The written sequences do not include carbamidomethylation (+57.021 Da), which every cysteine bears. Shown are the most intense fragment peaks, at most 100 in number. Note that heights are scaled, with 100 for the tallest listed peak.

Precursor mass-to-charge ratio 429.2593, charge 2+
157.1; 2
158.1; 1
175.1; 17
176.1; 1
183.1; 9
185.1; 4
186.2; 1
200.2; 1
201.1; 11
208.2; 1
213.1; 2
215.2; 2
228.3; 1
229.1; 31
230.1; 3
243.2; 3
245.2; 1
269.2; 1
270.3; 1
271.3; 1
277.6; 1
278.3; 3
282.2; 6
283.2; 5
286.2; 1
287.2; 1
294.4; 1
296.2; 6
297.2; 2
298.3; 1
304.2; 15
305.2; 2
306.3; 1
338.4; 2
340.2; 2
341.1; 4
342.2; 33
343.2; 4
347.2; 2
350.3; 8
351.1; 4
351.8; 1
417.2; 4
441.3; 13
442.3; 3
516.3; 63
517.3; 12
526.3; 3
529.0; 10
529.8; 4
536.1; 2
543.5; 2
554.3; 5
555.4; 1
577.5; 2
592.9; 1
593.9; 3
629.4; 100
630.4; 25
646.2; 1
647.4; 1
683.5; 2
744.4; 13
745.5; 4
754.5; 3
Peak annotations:
m/z 175.1: y1 +R
m/z 304.2: y2 +E
m/z 417.2: y3 +L
m/z 516.3: y4 +V
m/z 629.4: y5 +L
m/z 744.4: y6 +D
m/z 229.1: b2 +LD
m/z 342.2: b3 +L
m/z 441.3: b4 +V
m/z 554.3: b5 +L
m/z 683.5: b6 +E
m/z 157.1: y1-18
m/z 201.1: a2
m/z 442.3: b4 M+1
m/z 517.3: y4 M+1
m/z 555.4: b5 M+1
m/z 630.4: y5 M+1
m/z 745.5: y6 M+1
Best candidate: LDLVLER (0.99)
PTMs: none
Chemical formula: C38H68N10O12
Calculated monoisotopic mass: 856.5018 Da
Precursor error: +2.6 ppm
Intensity explained: 74%
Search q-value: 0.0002
Measured neutral mass: 856.504 Da
Residues the ladder does not order: none

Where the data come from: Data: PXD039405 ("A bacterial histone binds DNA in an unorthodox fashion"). Digested with trypsin. The fragments were produced by CID. Fragment m/z values are accurate only to about 0.5.